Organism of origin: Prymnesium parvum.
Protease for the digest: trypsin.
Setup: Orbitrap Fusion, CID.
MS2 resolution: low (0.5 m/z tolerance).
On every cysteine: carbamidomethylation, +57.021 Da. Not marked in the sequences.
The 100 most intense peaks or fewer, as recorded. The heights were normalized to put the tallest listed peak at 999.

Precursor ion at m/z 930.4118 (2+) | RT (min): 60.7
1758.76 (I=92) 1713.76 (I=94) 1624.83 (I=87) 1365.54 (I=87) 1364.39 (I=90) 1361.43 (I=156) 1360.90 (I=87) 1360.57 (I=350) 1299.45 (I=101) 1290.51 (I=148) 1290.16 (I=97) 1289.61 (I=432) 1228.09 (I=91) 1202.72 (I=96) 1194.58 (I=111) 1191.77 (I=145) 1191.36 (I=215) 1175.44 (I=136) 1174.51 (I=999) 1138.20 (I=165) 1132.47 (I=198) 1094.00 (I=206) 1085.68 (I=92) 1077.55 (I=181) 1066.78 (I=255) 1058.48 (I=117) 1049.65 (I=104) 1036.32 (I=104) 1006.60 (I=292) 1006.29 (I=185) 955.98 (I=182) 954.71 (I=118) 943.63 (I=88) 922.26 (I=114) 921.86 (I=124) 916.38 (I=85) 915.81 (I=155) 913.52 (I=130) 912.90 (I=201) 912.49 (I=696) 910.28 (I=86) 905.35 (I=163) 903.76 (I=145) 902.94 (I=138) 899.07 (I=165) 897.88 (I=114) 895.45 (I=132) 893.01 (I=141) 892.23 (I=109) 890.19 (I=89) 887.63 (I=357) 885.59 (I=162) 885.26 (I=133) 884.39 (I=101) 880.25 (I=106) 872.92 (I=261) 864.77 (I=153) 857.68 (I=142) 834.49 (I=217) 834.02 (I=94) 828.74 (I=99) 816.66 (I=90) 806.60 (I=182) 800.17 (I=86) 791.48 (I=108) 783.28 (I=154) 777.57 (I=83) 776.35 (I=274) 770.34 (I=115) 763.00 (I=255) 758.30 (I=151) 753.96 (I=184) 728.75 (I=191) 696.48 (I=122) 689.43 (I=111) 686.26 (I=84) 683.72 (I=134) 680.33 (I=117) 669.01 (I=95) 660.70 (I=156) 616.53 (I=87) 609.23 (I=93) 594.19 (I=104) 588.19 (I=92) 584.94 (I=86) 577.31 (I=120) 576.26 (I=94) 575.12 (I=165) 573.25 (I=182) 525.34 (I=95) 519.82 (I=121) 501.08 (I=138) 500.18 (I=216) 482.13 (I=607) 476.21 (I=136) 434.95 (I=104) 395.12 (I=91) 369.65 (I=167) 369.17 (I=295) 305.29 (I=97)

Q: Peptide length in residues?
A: 19 residues.

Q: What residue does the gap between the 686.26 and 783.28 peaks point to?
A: With a residue mass of 97.05, proline (P) matches the gap of 97.02.

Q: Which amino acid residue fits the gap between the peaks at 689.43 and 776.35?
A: Delta = 86.92; match: serine (S) (residue mass 87.03).

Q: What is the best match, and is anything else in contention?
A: {"(ac)-ADASIADPATESNDQGGAK": "99%"}

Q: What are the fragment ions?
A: 1174.51 y12, 482.13 b5-18, 1289.61 y13, 1360.57 y14, 369.17 b4-18, 1006.60 y10, 776.35 y8, 500.18 b5, 1077.55 y11, 575.12 y6, 905.35 y9, 783.28 b8, 758.30 y8-18, 1175.44 y12 13C, 689.43 y7, 1713.76 b18, 816.66 y17(2+), 686.26 b7

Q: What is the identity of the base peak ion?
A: What appears at m/z 1174.51 is y12, namely the last 12 residues (PATESNDQGGAK), charge 1+.

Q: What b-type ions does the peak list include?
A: b5, b7, b8 and b18.

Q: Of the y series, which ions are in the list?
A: y6, y7, y8, y9, y10, y11, y12, y13, y14 and y17.